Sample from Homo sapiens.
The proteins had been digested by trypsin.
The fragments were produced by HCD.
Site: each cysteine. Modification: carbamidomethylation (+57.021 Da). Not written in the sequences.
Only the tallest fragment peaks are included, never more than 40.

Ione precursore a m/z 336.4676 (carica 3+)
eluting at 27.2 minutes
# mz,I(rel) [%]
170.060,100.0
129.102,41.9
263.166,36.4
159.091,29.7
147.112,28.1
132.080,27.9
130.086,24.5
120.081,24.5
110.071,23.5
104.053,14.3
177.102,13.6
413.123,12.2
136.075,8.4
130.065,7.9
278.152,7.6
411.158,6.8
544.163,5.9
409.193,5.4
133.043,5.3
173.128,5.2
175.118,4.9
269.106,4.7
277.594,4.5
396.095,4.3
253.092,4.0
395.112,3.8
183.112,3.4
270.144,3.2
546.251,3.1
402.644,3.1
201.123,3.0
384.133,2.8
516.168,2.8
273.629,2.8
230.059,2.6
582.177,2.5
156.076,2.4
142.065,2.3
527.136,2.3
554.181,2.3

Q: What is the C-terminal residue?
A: Residue: lysine (K).

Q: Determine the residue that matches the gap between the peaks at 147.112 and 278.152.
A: Spacing 131.040 -> methionine (M), residue mass 131.040.

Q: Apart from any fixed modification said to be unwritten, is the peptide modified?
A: No modifications to list.

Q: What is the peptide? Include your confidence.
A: WCDHMMK
Confidence: 0.99

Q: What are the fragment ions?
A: 129.10 [y(1)-18], 159.09 [Imm-W], 147.11 [y(1)], 130.09 [y(1)-17], 110.07 [Imm-H], 104.05 [Imm-M], 413.12 [int. CDH], 278.15 [y(2)], 411.16 [y(6)^2], 544.16 [int. CDHM], 409.19 [y(3)], 133.04 [Imm-C(cam)], 546.25 [y(4)], 402.64 [y(6)-17^2], 384.13 [int. DHM], 273.63 [y(4)^2]

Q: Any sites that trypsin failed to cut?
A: It has none.

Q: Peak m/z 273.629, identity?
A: The peak at m/z 273.629 belongs to y(4)^2, i.e. the last 4 residues (HMMK), charge 2+.

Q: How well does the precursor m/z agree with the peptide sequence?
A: The m/z should be 336.4680 in theory, so the error is -1.3 ppm.